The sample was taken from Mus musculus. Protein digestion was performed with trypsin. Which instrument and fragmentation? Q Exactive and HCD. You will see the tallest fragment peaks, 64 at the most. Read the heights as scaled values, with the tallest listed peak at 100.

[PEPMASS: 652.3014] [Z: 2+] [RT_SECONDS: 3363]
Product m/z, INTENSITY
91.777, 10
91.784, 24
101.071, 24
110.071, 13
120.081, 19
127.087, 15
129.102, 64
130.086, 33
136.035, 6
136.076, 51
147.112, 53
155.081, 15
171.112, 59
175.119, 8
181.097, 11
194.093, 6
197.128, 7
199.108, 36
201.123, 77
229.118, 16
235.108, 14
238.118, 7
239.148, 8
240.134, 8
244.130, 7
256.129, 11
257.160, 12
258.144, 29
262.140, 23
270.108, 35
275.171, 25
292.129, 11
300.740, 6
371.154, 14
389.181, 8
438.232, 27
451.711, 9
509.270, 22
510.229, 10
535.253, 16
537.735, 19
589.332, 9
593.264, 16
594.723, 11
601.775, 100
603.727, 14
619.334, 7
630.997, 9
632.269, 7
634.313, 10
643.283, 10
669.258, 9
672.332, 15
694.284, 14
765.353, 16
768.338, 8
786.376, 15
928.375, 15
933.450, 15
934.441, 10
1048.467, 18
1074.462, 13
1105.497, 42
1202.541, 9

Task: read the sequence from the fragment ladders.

The precursor sits at m/z 652.3014 with charge 2+, so the neutral mass is 1302.588 Da.

Reading the y ions from the C-terminus, with water plus a proton (19.018) as the start:
y1 147.112: +128.094 = K
y2 275.171: +128.059 = Q
y3 438.232: +163.061 = Y
y4 509.270: +71.038 = A
y5 672.332: +163.062 = Y
y6 786.376: +114.044 = N
y7 933.450: +147.074 = F
y8 1048.467: +115.017 = D
y9 1105.497: +57.030 = G
y10 1202.541: +97.044 = P
The last y ion falls 101.05 short of MH+, which corresponds to T

b ladder (N-terminus first), start = proton (1.007):
b2 199.108: +198.101 = possibly P + T (order not shown)
b3 256.129: +57.021 = G
b4 371.154: +115.025 = D
b6 632.269: +261.115 = possibly F + N (order not shown)

The spectrum matches TPGDFNYAYQK, whose calculated mass is 1302.588 Da.

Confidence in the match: 0.99
Fragment assignments:
Imm-Q	101.07
Imm-F	120.08
int(PG-CO)	127.09
y1-H2O	129.10
y1-NH3	130.09
Imm-Y	136.08
y1	147.11
int(PG)	155.08
a2	171.11
b2-H2O	181.10
b2	199.11
int(YA)	235.11
b3-H2O	238.12
b3	256.13
y2-H2O	257.16
y2-NH3	258.14
int(PGD)	270.11
y2	275.17
int(YQ)	292.13
b4	371.15
y3	438.23
y4	509.27
y10-NH3 2+	593.26
y10 2+	601.78
b6	632.27
y5	672.33
int(PGDFNY)	694.28
y6	786.38
y7	933.45
y8	1048.47
y9	1105.50
y10	1202.54